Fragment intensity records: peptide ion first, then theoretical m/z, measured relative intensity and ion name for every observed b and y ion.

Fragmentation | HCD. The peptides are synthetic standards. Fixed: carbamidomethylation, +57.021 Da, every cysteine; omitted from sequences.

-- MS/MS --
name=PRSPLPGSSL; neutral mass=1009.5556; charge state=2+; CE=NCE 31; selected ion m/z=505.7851
peak_mz	I(rel)	label
132.1019	211	y1+
219.1339	291	y2+
254.1611	74	b2+
324.6950	75	b6++
353.2057	62	b7++
396.7218	40	b8++
460.2402	394	y5+
551.3300	999	b5+
705.4042	219	b7+
792.4363	168	b8+
879.4683	104	b9+

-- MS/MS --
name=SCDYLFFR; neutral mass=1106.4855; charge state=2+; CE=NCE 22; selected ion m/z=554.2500
peak_mz	I(rel)	label
175.1190	71	y1+
248.0699	591	b2+
322.1874	163	y2+
363.0969	322	b3+
373.2052	1	y5++
430.7187	1	y6++
469.2558	414	y3+
510.7340	216	y7++
526.1602	134	b4+
582.3398	336	y4+
639.2443	91	b5+
745.4032	314	y5+
786.3127	34	b6+
860.4301	999	y6+
933.3811	13	b7+
1020.4608	11	y7+

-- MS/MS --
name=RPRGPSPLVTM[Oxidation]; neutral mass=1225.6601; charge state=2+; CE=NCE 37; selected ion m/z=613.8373
peak_mz	I(rel)	label
166.0532	999	y1+
254.1611	136	b2+
267.1009	450	y2+
410.2623	91	b3+
431.2563	473	b8++
480.7905	411	b9++
531.3143	352	b10++
861.5054	128	b8+

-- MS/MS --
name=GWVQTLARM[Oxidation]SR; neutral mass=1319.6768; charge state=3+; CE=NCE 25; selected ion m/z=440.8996
peak_mz	I(rel)	label
175.1190	6	y1+
205.0968	1	y3++
244.1080	266	b2+
262.1510	1	y2+
283.1474	2	y4++
318.6660	8	y5++
343.1765	16	b3+
375.2080	13	y6++
409.1864	1	y3+
425.7318	82	y7++
489.7611	395	y8++
539.2953	999	y9++
572.2827	1	b5+
632.3350	2	y10++
850.4564	1	y7+